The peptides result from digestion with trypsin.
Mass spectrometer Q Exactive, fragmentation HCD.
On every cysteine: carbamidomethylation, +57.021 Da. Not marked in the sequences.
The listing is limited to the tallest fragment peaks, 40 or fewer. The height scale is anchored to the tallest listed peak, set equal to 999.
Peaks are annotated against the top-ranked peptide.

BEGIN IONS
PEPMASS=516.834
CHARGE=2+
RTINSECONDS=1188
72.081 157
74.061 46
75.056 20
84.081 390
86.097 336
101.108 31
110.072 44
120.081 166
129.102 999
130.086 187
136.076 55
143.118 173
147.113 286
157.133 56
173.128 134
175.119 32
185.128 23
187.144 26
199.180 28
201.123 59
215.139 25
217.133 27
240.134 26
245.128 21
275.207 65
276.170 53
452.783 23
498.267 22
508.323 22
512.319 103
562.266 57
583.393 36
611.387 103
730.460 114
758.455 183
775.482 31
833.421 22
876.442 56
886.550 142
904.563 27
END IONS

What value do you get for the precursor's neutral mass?
First m/z − 1.00728, then × 2: 1031.653 Da.

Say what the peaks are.
  129.10 y1-H2O
  84.08 imm. K-NH3
  86.10 imm. L/I
  147.11 y1
  130.09 y1-NH3
  758.46 b6
  120.08 imm. F
  72.08 imm. V
  886.55 b7
  730.46 a6
  512.32 b4
  611.39 b5
  275.21 y2
  583.39 a5
  101.11 imm. K
  508.32 prec-NH3++

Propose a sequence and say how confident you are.
RLLEVFKK (very high, 99%)

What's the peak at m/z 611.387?
What appears at m/z 611.387 is b5, namely the first 5 residues (RLLEV), charge 1+.